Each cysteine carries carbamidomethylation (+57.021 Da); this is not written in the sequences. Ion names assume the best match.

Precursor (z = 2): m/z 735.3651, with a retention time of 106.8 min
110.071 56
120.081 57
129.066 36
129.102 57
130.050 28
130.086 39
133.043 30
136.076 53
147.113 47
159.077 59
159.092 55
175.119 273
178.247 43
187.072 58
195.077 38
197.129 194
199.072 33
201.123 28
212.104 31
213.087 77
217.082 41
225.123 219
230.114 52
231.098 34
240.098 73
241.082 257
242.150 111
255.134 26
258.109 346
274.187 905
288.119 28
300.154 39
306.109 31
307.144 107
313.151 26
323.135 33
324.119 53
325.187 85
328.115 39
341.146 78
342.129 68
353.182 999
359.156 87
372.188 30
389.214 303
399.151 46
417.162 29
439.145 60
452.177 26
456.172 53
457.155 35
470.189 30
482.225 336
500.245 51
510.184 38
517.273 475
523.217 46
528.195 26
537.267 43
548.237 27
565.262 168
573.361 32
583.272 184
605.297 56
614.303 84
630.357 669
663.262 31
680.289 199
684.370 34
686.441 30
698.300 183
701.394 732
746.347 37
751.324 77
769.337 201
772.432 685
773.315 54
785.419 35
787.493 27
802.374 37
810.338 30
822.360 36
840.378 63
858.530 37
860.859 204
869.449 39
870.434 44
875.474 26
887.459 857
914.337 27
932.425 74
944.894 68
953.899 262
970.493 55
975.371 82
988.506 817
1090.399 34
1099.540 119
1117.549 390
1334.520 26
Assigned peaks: y1 = 175.119, internal-TN(-nh3) = 199.072, internal-ET-H2O = 213.087, b2-H2O = 225.123, internal-QE-CO = 230.114, internal-ET = 231.098, internal-N(-nh3)AA = 240.098, internal-LQ = 242.150, internal-QE = 258.109, y2 = 274.187, internal-ETN(-nh3) = 328.115, internal-TN(-nh3)AA = 341.146, b3-H2O = 353.182, internal-QET = 359.156, y3-NH3 = 372.188, y3 = 389.214, internal-ETN(-nh3)A = 399.151, internal-QETN(-nh3) = 456.172, b4-H2O = 482.225, y4-NH3 = 500.245, y4 = 517.273, b5-H2O = 583.272, y11-H2O++ = 605.297, y11++ = 614.303, y5 = 630.357, b6-H2O = 680.289, y6-NH3 = 684.370, b6 = 698.300, y6 = 701.394, b7-H2O = 751.324, b7 = 769.337, y7 = 772.432, b8-H2O = 822.360, b8 = 840.378, y8 = 869.449, y9 = 970.493, y10 = 1099.540
Peptide call: ELQETN(-nh3)AALQDVR (75%)
Measured neutral mass: 1468.716 Da

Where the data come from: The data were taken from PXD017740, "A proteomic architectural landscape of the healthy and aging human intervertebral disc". The sample originates from Homo sapiens. Experimental condition: material: intervertebral disc; extract: 4M guanidine hydrochloride extract, tryptic peptides; fraction: high pH reversed-phase fraction 2. The protein sample was treated with trypsin for digestion. Instrument and fragmentation method: Orbitrap Fusion Lumos, HCD.